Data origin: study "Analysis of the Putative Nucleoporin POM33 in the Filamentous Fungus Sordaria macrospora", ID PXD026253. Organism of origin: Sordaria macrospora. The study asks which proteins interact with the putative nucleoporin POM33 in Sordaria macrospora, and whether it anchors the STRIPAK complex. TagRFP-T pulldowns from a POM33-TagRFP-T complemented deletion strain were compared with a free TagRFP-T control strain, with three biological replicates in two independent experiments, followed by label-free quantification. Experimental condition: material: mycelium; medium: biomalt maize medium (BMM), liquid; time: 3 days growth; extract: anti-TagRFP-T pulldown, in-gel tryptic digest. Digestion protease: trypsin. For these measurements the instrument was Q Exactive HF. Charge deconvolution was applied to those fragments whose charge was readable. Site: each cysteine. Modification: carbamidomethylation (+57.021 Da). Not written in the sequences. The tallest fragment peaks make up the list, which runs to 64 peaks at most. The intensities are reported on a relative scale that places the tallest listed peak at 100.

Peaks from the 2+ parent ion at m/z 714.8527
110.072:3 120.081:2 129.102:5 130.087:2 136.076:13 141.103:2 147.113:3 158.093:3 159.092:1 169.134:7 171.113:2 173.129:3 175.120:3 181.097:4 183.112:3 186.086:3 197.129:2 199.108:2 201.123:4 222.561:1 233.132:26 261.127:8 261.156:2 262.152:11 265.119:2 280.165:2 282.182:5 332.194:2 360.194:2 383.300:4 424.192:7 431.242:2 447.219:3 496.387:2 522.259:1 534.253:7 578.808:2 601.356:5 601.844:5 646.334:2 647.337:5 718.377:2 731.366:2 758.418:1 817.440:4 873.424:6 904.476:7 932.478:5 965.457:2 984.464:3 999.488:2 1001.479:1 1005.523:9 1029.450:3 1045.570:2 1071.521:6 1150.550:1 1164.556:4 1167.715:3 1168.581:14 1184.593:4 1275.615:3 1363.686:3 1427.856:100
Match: M(ox)IYTSGIISDANK, almost certain, 99%
Monoisotopic mass: 1427.6966 Da; Precursor error: -4.0 ppm; Intensity explained: 35%; Measured neutral mass: 1427.691 Da; Stretches of unproven order: M1-I2, G6-I7
Fragment assignments: 129.102 is y1-H2O, 130.087 is y1-NH3, 136.076 is Y immonium, 147.113 is y1, 197.129 is b2-CH4SO, 233.132 is a2, 261.127 is b2, 261.156 is y2, 332.194 is y3, 360.194 is b3-CH4SO, 424.192 is b3, 447.219 is y4, 534.253 is y5, 647.337 is y6, 718.377 is b7-CH4SO, 817.440 is y8, 904.476 is y9, 1005.523 is y10, 1150.550 is b11-H2O, 1168.581 is y11